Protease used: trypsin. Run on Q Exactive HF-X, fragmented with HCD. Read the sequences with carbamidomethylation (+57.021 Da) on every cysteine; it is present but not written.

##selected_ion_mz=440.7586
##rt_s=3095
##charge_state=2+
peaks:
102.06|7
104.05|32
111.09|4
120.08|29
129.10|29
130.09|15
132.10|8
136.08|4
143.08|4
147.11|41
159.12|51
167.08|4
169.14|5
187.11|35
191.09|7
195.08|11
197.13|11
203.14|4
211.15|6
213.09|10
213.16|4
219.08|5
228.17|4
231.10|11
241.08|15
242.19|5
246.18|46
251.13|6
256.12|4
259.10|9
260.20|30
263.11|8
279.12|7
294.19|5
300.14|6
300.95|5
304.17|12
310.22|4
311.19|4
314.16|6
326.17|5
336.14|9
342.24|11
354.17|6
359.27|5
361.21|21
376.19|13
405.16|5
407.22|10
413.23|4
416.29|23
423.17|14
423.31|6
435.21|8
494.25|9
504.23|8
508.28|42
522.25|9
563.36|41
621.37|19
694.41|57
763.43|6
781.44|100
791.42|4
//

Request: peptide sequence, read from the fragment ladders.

Precursor m/z 440.7586 at 2+ works out to 879.503 Da neutral mass.

y-ion series, C-terminus onward, starting at 19.018 (water plus a proton):
y1 147.11: +128.09 = K
y2 260.20: +113.09 = L/I
y3 359.27: +99.07 = V
y4 416.29: +57.02 = G
y5 563.36: +147.07 = F
y6 694.41: +131.05 = M
y7 781.44: +87.03 = S
Gap between the last y ion and the whole peptide (MH+): 99.07 = V

The b ions, taken from the N-terminus, build up from a proton (1.007):
b2 187.11: +186.10 = a gap (could be S + V, in either order)
b ion 522.25: +335.14 = an unresolved gap
Taking water and the last b ion from MH+ leaves 340.25 = an unresolved gap

This spectrum was matched to VSMFGVLK, which has a computed mass of 879.489 Da. The ladders do not distinguish L from I.

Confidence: high, 99%
Annotated peaks: imm(M) (104.05), imm(F) (120.08), y1-H2O (129.10), y1-NH3 (130.09), y1 (147.11), a2 (159.12), b2 (187.11), int. SM-CO (191.09), int. VL (213.16), int. SM (219.08), y2-H2O (242.19), int. MF-CO (251.13), y2 (260.20), int. MF (279.12), b3-H2O (300.14), int. FGV (304.17), int. MFG (336.14), y3-NH3 (342.24), y3 (359.27), y4 (416.29), int. MFGV (435.21), a5 (494.25), b5-H2O (504.23), b5 (522.25), y5 (563.36), y6 (694.41), y7-H2O (763.43), y7 (781.44)